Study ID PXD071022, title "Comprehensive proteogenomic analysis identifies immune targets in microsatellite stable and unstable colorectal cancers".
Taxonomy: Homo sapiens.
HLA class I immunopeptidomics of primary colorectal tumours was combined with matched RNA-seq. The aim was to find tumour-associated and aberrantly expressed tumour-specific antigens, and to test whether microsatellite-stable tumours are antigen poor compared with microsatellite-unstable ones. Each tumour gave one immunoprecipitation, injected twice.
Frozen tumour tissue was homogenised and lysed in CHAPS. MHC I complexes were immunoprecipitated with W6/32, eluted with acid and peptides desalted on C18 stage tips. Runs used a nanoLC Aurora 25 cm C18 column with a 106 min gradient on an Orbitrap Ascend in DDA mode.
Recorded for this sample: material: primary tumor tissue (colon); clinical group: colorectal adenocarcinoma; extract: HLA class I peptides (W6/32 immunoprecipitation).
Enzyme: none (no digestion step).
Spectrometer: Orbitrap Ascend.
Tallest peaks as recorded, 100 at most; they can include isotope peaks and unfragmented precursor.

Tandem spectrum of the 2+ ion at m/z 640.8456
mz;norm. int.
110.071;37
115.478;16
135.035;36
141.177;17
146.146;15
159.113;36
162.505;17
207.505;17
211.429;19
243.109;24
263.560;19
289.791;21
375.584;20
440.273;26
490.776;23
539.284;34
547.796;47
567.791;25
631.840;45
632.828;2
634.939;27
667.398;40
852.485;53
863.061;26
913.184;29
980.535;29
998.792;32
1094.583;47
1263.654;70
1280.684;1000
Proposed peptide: SVNQGQNIHRK
Chance of being right: 0.99
Mods: none | Chemical formula: C52H89N21O17 | Calculated mass: 1279.6745 Da | Precursor mass error: +1.7 ppm | Share of listed intensity explained: 78% | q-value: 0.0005 | Species: Homo sapiens | Order taken from the database: S1-V2, G5-Q6, N7-I8, H9-R10
Matched peaks: y3 at 440.273, y5 at 667.398, y7 at 852.485, y8 at 980.535, y8++ at 490.776, y9 at 1094.583, y9++ at 547.796, b10++ at 567.791, y9-NH3++ at 539.284, a2 at 159.113, prec-H2O++ at 631.840, prec at 1280.684, imm H at 110.071